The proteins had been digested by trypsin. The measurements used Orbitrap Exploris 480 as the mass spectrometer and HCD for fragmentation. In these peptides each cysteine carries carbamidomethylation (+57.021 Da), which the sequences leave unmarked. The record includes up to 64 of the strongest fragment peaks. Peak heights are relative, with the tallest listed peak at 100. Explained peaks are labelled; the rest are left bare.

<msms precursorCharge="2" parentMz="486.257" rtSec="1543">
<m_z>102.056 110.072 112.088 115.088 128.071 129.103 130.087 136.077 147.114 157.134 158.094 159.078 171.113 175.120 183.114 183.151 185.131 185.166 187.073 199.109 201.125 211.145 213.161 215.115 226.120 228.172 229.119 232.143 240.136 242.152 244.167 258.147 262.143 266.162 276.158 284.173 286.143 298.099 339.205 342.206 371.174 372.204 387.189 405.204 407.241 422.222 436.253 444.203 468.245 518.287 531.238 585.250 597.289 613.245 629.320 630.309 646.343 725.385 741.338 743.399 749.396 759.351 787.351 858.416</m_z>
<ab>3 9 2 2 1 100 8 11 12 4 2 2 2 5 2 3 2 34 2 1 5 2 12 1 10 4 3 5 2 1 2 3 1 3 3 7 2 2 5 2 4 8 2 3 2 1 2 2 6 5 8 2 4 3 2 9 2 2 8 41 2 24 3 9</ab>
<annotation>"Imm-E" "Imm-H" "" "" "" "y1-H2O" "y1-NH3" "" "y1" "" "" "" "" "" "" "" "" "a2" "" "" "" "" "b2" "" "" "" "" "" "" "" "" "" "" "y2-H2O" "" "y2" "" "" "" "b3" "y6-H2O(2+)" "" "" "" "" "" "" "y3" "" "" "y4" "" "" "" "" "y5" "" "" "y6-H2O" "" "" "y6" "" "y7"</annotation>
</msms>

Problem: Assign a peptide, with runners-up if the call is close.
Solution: IVEVSCHK
P(correct): 99%
Alternatives: -

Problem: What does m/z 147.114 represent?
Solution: For m/z 147.114, the assignment is y1: the last residue (K), charge 1+.